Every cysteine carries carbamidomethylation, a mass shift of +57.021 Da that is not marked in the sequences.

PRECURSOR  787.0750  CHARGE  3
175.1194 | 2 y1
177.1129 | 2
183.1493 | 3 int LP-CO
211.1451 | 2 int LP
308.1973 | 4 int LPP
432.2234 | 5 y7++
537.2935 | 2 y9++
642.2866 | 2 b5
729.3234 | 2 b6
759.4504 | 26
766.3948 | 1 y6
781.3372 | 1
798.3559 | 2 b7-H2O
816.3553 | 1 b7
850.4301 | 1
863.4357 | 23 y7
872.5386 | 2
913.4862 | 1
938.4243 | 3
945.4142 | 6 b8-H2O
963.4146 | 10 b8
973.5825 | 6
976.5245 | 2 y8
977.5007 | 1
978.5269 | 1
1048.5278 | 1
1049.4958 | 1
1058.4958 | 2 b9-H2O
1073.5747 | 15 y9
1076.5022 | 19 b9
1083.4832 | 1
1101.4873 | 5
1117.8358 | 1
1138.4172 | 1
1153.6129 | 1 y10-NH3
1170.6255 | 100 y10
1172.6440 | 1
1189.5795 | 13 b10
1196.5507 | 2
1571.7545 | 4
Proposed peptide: [Acetyl]-EYLGHSSFLLPPLPNTQFTR
Probability correct: 75%
Other contenders: -

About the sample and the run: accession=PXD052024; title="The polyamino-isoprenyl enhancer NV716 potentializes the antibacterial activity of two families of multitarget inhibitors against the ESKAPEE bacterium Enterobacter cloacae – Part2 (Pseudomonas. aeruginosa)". Origin (species): Pseudomonas aeruginosa BWHPSA046. Conditions of this sample: strain: PAO1; material: total cell lysate; extract: streptavidin enrichment of desthiobiotin-clicked proteins. Cleaved with trypsin. The experiment used Q Exactive Plus as its mass spectrometer. Fragments with a clear isotope pattern were recalculated as singly charged ions.